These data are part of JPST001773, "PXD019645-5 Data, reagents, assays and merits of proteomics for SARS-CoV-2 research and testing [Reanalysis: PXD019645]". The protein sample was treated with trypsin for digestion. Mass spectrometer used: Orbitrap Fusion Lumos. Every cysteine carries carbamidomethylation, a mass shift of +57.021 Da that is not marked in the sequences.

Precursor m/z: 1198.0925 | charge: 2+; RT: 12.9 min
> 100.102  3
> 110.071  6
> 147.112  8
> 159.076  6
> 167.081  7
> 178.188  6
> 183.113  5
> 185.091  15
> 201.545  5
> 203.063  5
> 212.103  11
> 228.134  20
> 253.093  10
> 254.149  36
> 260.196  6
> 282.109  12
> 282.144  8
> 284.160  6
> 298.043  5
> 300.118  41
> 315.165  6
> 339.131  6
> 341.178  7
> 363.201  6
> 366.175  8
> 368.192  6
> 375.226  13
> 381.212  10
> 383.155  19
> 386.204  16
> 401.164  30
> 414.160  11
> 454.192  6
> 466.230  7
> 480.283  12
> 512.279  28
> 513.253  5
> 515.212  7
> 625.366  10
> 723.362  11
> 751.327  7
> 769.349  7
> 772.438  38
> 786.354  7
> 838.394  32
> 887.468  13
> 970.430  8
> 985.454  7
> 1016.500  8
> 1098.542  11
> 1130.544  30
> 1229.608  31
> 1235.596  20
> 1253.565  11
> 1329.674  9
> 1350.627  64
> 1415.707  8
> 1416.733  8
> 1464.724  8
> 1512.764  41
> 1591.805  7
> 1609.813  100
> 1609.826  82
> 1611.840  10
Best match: ASLNPSDTPPSVVNEDFLHDLK, probability 99%
Theoretical neutral mass: 2394.1703 Da
Bond coverage: 15 of 21
Neutral mass: 2394.170 Da
Ion assignments: y14 at 1609.826, y13 at 1512.764, internal PSD at 300.118, y6 at 772.438, b3-H2O at 254.149, y10 at 1229.608, internal PSDT at 401.164, y9 at 1130.544, y4 at 512.279, internal LN at 228.134, b4 at 386.204, internal PS at 185.091, y3 at 375.226, y7 at 887.468, internal PPSVV at 480.283, internal PSD-H2O at 282.109, internal NPSD at 414.160, internal NP at 212.103, internal HD at 253.093, internal PPSV at 381.212, y5 at 625.366, y1 at 147.112, y12 at 1415.707, y8 at 1016.500, internal LHD at 366.175, internal PPS at 282.144, b8 at 786.354, y14-H2O at 1591.805, internal PS-H2O at 167.081, b5-NH3 at 466.230, b8-NH3 at 769.349, b4-H2O at 368.192, internal SLN at 315.165, y2 at 260.196, internal PSV at 284.160, b2 at 159.076, H immonium at 110.071